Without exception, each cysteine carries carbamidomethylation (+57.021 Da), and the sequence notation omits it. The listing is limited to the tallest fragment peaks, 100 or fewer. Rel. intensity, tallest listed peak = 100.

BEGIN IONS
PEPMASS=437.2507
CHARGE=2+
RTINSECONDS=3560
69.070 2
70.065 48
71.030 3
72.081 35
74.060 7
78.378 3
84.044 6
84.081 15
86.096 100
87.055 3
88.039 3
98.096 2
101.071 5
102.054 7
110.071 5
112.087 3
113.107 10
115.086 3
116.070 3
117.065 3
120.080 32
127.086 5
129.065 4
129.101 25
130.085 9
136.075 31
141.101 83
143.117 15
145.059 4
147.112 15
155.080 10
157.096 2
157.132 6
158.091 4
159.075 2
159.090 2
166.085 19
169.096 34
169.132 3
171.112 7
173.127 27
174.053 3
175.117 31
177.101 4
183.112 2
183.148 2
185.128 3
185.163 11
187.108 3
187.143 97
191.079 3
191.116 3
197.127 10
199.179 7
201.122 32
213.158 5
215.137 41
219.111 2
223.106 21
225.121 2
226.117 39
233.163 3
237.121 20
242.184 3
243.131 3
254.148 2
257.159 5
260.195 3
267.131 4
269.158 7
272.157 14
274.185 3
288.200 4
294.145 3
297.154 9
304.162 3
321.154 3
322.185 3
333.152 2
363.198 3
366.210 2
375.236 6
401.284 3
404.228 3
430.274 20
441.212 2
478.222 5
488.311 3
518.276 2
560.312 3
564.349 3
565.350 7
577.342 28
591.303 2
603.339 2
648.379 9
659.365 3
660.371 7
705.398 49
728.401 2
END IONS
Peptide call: [Delta:H(2)C(2)]-AAGAFGVVR, 85%
Mods: an acetaldehyde adduct on the N-terminus; Matched intensity: 38%; Bond coverage: 6 of 8; Residues whose order the peaks leave open: A1-A2, G6-V7
Identified fragments: 70.065: a1, 72.081: immonium V, 112.087: immonium R-NH3, 120.080: immonium F, 141.101: a2, 158.091: y1-NH3, 169.096: b2, 175.117: y1, 226.117: b3, 257.159: y2-NH3, 269.158: a4, 274.185: y2, 297.154: b4, 304.162: int(FGV), 333.152: int(GAFG), 430.274: y4, 560.312: y5-NH3, 577.342: y5, 648.379: y6, 705.398: y7

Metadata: Proteins were proteolysed with trypsin. Peptides were fragmented with HCD and the spectra were recorded on Q Exactive Plus.